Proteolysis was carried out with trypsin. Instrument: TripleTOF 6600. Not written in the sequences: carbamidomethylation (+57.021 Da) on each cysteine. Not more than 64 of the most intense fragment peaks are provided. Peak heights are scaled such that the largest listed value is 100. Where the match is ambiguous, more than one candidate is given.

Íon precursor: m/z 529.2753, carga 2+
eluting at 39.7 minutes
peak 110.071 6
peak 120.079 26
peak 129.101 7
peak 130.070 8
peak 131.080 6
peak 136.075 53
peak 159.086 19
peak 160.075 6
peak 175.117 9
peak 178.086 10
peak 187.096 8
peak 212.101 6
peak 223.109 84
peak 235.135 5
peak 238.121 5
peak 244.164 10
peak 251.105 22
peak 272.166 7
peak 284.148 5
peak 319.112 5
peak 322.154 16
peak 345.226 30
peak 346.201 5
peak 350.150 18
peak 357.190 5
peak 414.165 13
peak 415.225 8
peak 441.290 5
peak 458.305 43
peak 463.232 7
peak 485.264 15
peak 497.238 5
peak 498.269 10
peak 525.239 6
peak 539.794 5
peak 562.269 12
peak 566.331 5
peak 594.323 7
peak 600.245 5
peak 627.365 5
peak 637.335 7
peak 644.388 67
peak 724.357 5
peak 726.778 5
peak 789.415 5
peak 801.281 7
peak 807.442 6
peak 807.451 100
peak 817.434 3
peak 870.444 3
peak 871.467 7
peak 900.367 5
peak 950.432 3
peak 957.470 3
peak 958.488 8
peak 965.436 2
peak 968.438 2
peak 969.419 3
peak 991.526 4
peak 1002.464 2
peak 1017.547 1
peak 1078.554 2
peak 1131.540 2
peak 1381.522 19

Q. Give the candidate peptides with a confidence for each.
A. SYYWIGIR
Conf.: confident
Close rivals: none

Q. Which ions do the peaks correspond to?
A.
ion	m/z
y6	807.451
a2	223.109
y5	644.388
Y immonium	136.075
y4	458.305
y3	345.226
b2	251.105
internal YW	350.150
internal YW-CO	322.154
b3	414.165
y1	175.117
internal YWI	463.232
internal WIG	357.190
y4-NH3	441.290
b4	600.245
y5-NH3	627.365

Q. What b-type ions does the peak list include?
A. b2, b3 and b4.

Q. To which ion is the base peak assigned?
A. m/z 807.451 = y6; the last 6 residues (YWIGIR), charge 1+.

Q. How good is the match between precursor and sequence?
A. That is an error of -3.0 ppm, since the calculated m/z is 529.2769.

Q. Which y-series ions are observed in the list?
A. y1, y3, y4, y5 and y6.